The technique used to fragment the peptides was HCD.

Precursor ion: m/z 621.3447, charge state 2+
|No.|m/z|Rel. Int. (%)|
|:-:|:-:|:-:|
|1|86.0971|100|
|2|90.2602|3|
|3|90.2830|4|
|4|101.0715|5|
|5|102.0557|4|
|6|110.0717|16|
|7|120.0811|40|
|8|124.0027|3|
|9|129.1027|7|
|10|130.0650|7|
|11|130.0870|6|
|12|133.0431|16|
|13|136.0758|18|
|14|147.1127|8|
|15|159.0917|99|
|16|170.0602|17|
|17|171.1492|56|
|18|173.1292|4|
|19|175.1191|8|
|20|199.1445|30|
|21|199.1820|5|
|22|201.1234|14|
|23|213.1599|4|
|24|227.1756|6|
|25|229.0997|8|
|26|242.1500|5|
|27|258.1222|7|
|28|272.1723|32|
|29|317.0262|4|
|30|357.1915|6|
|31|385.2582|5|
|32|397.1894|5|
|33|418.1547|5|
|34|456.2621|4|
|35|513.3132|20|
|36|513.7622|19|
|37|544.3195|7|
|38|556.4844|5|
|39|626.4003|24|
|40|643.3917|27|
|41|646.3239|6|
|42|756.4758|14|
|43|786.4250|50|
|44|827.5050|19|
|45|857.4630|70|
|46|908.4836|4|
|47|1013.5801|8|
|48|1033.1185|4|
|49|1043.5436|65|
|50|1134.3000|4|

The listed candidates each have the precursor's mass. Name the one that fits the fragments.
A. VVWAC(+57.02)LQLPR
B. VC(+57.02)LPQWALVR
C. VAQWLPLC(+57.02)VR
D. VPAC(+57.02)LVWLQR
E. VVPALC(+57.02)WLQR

Candidate A: VVWAC(+57.02)LQLPR.

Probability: 99%
Assignments: 86.0971 is L/I immonium, 101.0715 is Q immonium, 133.0431 is C(cam) immonium, 159.0917 is W immonium, 171.1492 is a2, 175.1191 is y1, 199.1445 is b2, 242.1500 is int. LQ, 258.1222 is int. WA, 272.1723 is y2, 357.1915 is int. VWA, 385.2582 is y3, 418.1547 is int. WAC(+57.02), 456.2621 is b4, 513.3132 is y4, 513.7622 is y8-NH3(2+), 626.4003 is y5, 786.4250 is y6, 857.4630 is y7, 1043.5436 is y8